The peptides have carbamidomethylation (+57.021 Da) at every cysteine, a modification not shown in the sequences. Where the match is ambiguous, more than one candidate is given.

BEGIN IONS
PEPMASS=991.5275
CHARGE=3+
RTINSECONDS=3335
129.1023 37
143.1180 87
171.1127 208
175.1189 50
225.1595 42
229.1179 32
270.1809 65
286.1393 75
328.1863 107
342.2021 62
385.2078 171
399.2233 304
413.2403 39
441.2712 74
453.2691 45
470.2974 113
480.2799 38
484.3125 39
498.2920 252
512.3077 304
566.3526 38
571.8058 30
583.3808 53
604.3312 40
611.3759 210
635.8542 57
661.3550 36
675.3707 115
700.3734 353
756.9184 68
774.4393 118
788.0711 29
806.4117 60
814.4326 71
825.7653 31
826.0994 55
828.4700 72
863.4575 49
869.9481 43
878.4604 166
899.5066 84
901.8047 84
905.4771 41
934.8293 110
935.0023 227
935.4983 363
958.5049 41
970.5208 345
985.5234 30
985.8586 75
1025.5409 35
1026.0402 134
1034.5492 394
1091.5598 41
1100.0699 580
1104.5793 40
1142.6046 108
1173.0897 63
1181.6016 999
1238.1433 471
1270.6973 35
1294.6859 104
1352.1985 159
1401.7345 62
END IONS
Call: VAVDLLYMQAIQDIEKGWAKPTQAQR, probability 99%
Chemical formula: C133H214N36O39S | Neutral mass: 2971.561 Da | Order not shown by the fragments: I14-E15, G17-W18, P21-Q25
Peak assignments: 175.1189 is y1, 700.3734 is y6, 828.4700 is y7, 899.5066 is y8, 1142.6046 is y10, 571.8058 is y10++, 1270.6973 is y11, 635.8542 is y11++, 756.9184 is y13++, 814.4326 is y14++, 878.4604 is y15++, 935.0023 is y16++, 970.5208 is y17++, 1034.5492 is y18++, 1100.0699 is y19++, 1181.6016 is y20++, 1238.1433 is y21++, 1294.6859 is y22++, 1352.1985 is y23++, 901.8047 is y23+++, 1401.7345 is y24++, 934.8293 is y24+++, 958.5049 is y25+++, 171.1127 is b2, 270.1809 is b3, 385.2078 is b4, 498.2920 is b5, 611.3759 is b6, 774.4393 is b7, 905.4771 is b8, 1104.5793 is b10, 869.9481 is y15-NH3++, 1025.5409 is y18-H2O++, 1026.0402 is y18-NH3++, 1091.5598 is y19-NH3++, 1173.0897 is y20-NH3++, 480.2799 is b5-H2O, 935.4983 is b17-H2O++, 143.1180 is a2, 470.2974 is a5, 583.3808 is a6, 985.5234 is precursor-H2O+++, 985.8586 is precursor-NH3+++, 229.1179 is int(DL), 286.1393 is int(AVD), 328.1863 is int(VDL), 342.2021 is int(DLL), 399.2233 is int(AVDL), 441.2712 is int(VDLL)

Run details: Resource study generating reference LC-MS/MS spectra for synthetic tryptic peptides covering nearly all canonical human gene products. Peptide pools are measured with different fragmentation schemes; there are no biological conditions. Precursor fragmentation: HCD. Source: synthetic peptides.